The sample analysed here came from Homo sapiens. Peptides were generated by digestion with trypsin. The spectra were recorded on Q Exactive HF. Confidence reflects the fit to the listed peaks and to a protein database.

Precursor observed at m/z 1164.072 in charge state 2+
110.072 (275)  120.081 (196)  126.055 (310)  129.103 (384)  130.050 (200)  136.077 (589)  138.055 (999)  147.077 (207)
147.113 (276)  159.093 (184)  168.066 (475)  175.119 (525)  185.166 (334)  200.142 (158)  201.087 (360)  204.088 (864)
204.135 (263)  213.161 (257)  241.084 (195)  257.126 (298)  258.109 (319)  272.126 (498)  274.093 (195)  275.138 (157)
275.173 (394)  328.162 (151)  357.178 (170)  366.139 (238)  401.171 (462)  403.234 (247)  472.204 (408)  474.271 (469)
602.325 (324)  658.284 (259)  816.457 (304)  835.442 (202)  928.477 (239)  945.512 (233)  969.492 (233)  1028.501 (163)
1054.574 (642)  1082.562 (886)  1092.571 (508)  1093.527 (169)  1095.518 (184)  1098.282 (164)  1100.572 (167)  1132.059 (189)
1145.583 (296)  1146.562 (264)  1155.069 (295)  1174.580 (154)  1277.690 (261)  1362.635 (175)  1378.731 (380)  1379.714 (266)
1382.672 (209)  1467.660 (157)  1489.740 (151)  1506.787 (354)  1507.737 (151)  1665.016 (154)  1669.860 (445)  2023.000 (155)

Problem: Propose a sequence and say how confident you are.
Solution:
1. AEAEAWYQTK[+57.0215]FETLQAQAGK | 90%

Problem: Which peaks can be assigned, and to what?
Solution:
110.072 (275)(?)  120.081 (196)(imm F)  126.055 (310)(?)  129.103 (384)(y1-H2O)  130.050 (200)(?)  136.077 (589)(imm Y)  138.055 (999)(?)  147.077 (207)(?)
147.113 (276)(y1)  159.093 (184)(imm W)  168.066 (475)(?)  175.119 (525)(?)  185.166 (334)(?)  200.142 (158)(?)  201.087 (360)(b2)  204.088 (864)(?)
204.135 (263)(y2)  213.161 (257)(?)  241.084 (195)(?)  257.126 (298)(internal QAG)  258.109 (319)(?)  272.126 (498)(b3)  274.093 (195)(?)  275.138 (157)(?)
275.173 (394)(y3)  328.162 (151)(internal QAQ)  357.178 (170)(?)  366.139 (238)(?)  401.171 (462)(b4)  403.234 (247)(y4)  472.204 (408)(b5)  474.271 (469)(y5)
602.325 (324)(y6)  658.284 (259)(b6)  816.457 (304)(y8)  835.442 (202)(y14 2+)  928.477 (239)(y15 2+)  945.512 (233)(y9)  969.492 (233)(?)  1028.501 (163)(y17 2+)
1054.574 (642)(?)  1082.562 (886)(?)  1092.571 (508)(y10)  1093.527 (169)(?)  1095.518 (184)(?)  1098.282 (164)(?)  1100.572 (167)(?)  1132.059 (189)(?)
1145.583 (296)(?)  1146.562 (264)(?)  1155.069 (295)(prec-H2O 2+)  1174.580 (154)(?)  1277.690 (261)(y11)  1362.635 (175)(?)  1378.731 (380)(y12)  1379.714 (266)(?)
1382.672 (209)(?)  1467.660 (157)(?)  1489.740 (151)(y13-NH3)  1506.787 (354)(y13)  1507.737 (151)(?)  1665.016 (154)(?)  1669.860 (445)(y14)  2023.000 (155)(?)

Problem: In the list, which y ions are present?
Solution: y1, y2, y3, y4, y5, y6, y8, y9, y10, y11, y12, y13, y14, y15 and y17.

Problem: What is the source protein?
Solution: Keratin, type II cytoskeletal 7 (KRT7, P08729), residues 277 to 296.

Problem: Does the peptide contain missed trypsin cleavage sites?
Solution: None were missed.

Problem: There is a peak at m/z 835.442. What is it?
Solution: Assignment for m/z 835.442: y14 2+, i.e. the last 14 residues (YQTKFETLQAQAGK), charge 2+.